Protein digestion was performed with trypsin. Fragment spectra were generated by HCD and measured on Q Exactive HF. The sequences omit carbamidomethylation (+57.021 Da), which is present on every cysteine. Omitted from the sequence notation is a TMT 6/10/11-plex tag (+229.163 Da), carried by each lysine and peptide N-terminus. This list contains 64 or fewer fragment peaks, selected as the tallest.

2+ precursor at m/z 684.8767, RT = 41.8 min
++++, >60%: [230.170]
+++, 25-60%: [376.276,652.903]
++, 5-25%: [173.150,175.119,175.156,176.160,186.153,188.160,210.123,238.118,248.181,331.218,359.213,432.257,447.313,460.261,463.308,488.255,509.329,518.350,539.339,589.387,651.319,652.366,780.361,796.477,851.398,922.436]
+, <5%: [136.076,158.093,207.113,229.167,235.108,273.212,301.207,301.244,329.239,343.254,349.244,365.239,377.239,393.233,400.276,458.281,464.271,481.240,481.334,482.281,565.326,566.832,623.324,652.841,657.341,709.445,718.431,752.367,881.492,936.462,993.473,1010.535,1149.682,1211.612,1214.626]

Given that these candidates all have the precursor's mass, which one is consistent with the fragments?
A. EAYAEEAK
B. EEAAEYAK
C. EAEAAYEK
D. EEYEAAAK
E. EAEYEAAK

D - EEYEAAAK.

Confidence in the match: 0.99
Marked peaks:
mz,ion
376.276,y1
447.313,y2
518.350,y3
589.387,y4
718.431,y5
881.492,y6
1010.535,y7
359.213,b1
488.255,b2
651.319,b3
780.361,b4
851.398,b5
922.436,b6
993.473,b7
331.218,a1
460.261,a2
623.324,a3
752.367,a4
136.076,Imm-Y
230.170,intact tag